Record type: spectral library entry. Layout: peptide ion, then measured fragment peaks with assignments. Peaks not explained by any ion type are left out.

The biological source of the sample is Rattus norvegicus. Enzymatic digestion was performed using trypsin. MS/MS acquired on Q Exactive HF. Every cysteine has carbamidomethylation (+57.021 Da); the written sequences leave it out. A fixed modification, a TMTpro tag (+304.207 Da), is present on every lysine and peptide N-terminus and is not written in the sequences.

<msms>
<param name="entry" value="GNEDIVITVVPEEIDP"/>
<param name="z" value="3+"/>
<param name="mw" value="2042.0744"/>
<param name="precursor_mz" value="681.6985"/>
<masses>116.071 169.134 197.128 199.108 201.123 213.087 215.139 227.103 231.098 296.197 305.215 356.146 455.214 469.230 476.279 584.257 605.322 699.321 720.350 805.438 833.433 932.501 1045.586 1128.623 1146.634 1227.692</masses>
<heights>61 26 16 7 5 6 3 17 19 15 7 31 5 9 4 28 8 5 96 7 100 64 13 23 12 7</heights>
<ion>"y1" "internal VP-CO" "internal VP" "internal PE-CO" "internal TV" "y2-H2O" "internal IT" "internal PE" "y2" "internal VVP" "cleaved tag" "internal PEE" "y4-H2O" "internal PEEI" "b2" "y5-H2O" "b3" "y6" "b4" "a5" "b5" "b6" "b7" "b8-H2O" "b8" "b9-H2O"</ion>
</msms>
Match probability: 99%

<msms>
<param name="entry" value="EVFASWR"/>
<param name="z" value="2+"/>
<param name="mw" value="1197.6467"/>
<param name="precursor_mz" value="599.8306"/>
<masses>112.087 120.081 158.092 159.092 175.119 305.214 344.172 361.198 406.262 431.204 434.257 448.230 502.241 519.268 533.325 649.308 652.399 666.336 680.394 751.431 765.404 810.468 820.452 838.463 1198.653</masses>
<heights>2 6 6 17 24 2 9 4 2 4 10 3 2 3 12 3 2 5 14 13 20 3 7 14 100</heights>
<ion>"imm. R-NH3" "imm. F" "y1-NH3" "imm. W" "y1" "cleaved tag" "y2-NH3" "y2" "a1" "y3-NH3" "b1" "y3" "y4-NH3" "y4" "b2" "y5-NH3" "a3" "y5" "b3" "b4" "y6" "a5" "b5-H2O" "b5" "p"</ion>
</msms>
Match probability: 99%

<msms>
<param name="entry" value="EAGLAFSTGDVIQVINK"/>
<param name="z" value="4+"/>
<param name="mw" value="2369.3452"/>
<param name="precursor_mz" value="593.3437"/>
<masses>120.081 143.118 171.113 200.139 228.134 242.150 272.124 274.104 305.214 341.219 361.135 373.172 434.257 451.320 505.294 548.336 562.316 565.363 647.405 661.421 675.400 678.447 718.443 746.437 777.516 865.510 888.548 893.505 905.574 962.527 980.538 1018.658 1063.575 1235.623 1253.634 1334.692 1352.702</masses>
<heights>64 4 4 3 4 8 4 7 7 4 8 4 7 25 5 6 55 73 13 3 74 45 4 100 19 3 5 31 10 6 7 4 3 9 9 3 3</heights>
<ion>"imm. F" "internal GL-CO" "internal GL" "internal QV-CO" "internal QV" "internal IQ" "internal GDV" "internal TGD" "cleaved tag" "internal VIQ" "internal STGD" "internal TGDV" "b1" "y1" "b2" "y2-NH3" "b3" "y2" "a4" "y3-NH3" "b4" "y3" "a5" "b5" "y4" "a6" "y5-NH3" "b6" "y5" "b7-H2O" "b7" "y6" "b8-H2O" "b10-H2O" "b10" "b11-H2O" "b11"</ion>
</msms>
Match probability: 99%